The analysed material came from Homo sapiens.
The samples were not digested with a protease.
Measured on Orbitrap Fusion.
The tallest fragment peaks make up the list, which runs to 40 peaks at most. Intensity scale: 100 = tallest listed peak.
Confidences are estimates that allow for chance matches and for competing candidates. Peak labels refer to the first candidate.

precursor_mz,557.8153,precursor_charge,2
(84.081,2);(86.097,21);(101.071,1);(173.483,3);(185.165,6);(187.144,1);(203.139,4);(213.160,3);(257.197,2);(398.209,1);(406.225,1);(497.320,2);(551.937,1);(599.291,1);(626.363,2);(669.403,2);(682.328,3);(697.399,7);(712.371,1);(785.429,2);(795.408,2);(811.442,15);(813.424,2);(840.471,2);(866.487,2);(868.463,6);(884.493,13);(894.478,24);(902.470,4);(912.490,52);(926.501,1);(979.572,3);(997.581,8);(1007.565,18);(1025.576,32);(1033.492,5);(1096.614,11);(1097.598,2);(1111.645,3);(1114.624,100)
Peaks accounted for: y2 at 203.139; y8 at 902.470; b2 at 213.160; b4 at 497.320; b5 at 626.363; b6 at 697.399; b7 at 811.442; b7++ at 406.225; b8 at 912.490; b9 at 1025.576; b8-H2O at 894.478; b9-H2O at 1007.565; a2 at 185.165; a6 at 669.403; a8 at 884.493; a9 at 997.581; p at 1114.624; imm. L/I at 86.097; imm. Q at 101.071
Proposed peptide: VLQREANTLA - 99%
Formula: C47H83N15O16
Theoretical neutral mass: 1113.6142 Da
Precursor error: +1.6 ppm
Precursor neutral mass: 1113.616 Da
Stretches of unproven order: V1-L2, Q3-R4